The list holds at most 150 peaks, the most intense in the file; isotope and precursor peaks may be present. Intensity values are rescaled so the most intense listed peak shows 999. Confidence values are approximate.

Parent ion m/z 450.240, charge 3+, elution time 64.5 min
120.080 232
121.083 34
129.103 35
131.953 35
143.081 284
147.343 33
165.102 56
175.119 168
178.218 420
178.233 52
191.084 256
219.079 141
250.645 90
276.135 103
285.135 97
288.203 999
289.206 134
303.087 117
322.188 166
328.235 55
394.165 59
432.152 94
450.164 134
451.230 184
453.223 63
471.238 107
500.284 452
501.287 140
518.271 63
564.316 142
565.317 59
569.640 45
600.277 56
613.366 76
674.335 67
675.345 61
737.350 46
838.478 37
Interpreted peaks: 175.119 -> y1 | 288.203 -> y2 | 500.284 -> y4 | 250.645 -> y4(2+) | 613.366 -> y5 | 219.079 -> b2 | 838.478 -> y6-17 | 191.084 -> a2 | 276.135 -> FQ internal | 518.271 -> FQK(+114.04) internal | 120.080 -> imm. F | 121.083 -> imm. F+i | 289.206 -> y2+i | 501.287 -> y4+i
Leading candidate: SMFQK(+114.04)LPDIR
ID confidence: almost certain, 99%
Chemical formula: C59H97N17O17S; Calculated mass: 1347.6969 Da; Intensity explained: 54%; Cleavages seen: 5 of 9; From protein: DNA polymerase alpha subunit B (POLA2, Q14181); Protein positions: 208-217; Species: Homo sapiens; Order not shown by the fragments: S1-M2, F3-K5, P7-D8
Looks chimeric with: HFSVEGQLEFR, 3+, precursor 450.23. Ions: 285.135 -> b2 | 322.188 -> y2 | 451.230 -> y3 | 471.238 -> b4 | 564.316 -> y4 | 600.277 -> b5

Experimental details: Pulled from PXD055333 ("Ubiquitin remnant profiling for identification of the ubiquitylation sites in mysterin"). Source species: Homo sapiens. Recorded for this sample: strain: HEK293T; material: cells; genotype: mysterin RING finger and RZ finger mutant (H4014N/H4509A) overexpression; extract: K-ε-GG ubiquitin remnant peptide enrichment. Protease for the digest: trypsin. Acquisition details: instrument Orbitrap Fusion Lumos, fragmentation HCD.